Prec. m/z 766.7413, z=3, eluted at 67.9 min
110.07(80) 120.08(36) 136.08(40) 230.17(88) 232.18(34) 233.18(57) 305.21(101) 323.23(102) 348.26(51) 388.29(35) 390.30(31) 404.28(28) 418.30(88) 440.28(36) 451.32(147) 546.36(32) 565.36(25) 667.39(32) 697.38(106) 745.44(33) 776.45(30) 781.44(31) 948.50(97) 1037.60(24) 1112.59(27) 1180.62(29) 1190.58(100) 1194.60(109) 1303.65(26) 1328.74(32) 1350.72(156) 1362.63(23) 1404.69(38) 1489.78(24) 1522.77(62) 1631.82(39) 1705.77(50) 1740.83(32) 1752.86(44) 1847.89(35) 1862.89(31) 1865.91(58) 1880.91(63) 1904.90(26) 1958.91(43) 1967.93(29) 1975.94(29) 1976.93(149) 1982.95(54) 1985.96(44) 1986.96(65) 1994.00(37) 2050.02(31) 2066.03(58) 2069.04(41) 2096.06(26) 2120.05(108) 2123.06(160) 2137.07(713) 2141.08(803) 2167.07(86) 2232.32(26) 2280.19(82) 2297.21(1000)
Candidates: no confident match
Measured neutral mass: 2297.202 Da

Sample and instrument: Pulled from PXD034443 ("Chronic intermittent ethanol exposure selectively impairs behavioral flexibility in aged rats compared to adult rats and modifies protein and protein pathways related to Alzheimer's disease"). The origin of the sample is Rattus norvegicus. The sample: material: hippocampus; time: aged (70 weeks old at start); tmt mix: ethanol gavage and water gavage rats; fraction: 22. Protein digestion was performed with trypsin. The instrument in this experiment was Q Exactive HF.